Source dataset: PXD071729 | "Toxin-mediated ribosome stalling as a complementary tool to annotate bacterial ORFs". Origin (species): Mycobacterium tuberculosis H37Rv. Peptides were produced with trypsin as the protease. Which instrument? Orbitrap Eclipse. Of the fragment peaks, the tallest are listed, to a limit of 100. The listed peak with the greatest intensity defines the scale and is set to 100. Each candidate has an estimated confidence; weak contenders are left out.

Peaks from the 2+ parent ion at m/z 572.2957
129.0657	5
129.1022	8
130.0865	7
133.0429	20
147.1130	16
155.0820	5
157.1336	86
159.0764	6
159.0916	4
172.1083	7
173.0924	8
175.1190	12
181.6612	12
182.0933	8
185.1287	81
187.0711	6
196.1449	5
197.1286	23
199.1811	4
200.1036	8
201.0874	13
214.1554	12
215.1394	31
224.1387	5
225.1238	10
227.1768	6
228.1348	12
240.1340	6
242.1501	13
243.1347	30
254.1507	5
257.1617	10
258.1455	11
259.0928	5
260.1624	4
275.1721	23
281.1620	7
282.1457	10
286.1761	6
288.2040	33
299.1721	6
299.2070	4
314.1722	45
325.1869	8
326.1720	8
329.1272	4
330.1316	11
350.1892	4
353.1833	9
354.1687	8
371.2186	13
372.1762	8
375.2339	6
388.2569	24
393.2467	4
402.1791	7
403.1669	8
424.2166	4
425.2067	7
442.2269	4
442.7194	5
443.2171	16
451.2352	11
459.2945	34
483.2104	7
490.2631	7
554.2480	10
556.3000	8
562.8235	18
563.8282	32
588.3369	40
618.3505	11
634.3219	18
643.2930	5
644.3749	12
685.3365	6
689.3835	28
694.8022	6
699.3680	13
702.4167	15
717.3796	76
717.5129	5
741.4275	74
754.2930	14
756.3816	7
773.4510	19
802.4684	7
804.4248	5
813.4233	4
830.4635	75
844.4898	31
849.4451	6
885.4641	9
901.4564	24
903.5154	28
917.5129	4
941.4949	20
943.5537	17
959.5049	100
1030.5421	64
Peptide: LEC[+57.0215]PAGLDLR
Conf.: 0.99
Modified residues: carbamidomethylation on C3
Formula: C48H82N14O16S
Theoretical neutral mass: 1142.5754 Da
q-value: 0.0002
Protein's organism: Mycobacterium tuberculosis
Measured neutral mass: 1142.577 Da
Order taken from the database: L1-E2, A5-D8
Explained peaks:
- Imm-C(cam), 133.0429
- y1, 175.1190
- a2, 215.1394
- b2-H2O, 225.1238
- b2, 243.1347
- y2, 288.2040
- y6-NH3^2, 314.1722
- y7^2, 371.2186
- b3, 403.1669
- y8-H2O^2, 442.2269
- y8-NH3^2, 442.7194
- y8^2, 451.2352
- y6, 644.3749
- y7, 741.4275
- y8, 901.4564
Apparently also in the isolation window: LAELEEALQK, charge 2, m/z 572.32; its peaks: y1 147.1130, b2 185.1287, y2 275.1721, y3 388.2569, y4 459.2945, b5 556.3000, y5 588.3369, y6 717.3796, b7 756.3816, y7 830.4635, y8 959.5049, y9 1030.5421